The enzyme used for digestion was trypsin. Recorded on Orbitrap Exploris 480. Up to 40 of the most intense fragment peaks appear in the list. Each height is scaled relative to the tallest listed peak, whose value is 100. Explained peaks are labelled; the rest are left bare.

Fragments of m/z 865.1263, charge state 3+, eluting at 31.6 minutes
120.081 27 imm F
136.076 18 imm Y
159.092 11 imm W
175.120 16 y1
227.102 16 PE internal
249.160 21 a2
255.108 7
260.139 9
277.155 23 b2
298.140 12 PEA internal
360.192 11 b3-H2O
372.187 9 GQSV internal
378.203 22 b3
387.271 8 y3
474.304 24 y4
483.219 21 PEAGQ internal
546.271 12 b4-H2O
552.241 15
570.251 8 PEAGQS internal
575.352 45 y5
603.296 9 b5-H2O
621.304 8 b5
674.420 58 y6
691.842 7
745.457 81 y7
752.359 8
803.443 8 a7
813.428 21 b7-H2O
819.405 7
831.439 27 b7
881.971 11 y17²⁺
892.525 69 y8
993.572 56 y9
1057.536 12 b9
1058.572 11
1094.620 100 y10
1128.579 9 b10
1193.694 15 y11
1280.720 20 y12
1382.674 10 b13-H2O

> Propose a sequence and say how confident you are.
YLTWGPLPEAGQSVTTFAVTSVLR, probability 99%

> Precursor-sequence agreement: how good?
The mass error is -0.7 ppm, as the calculated m/z is 865.1269.

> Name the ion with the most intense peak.
It is y10 at m/z 1094.620: the last 10 residues (TTFAVTSVLR), charge 1+.

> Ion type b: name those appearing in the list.
b2, b3, b5, b7, b9 and b10.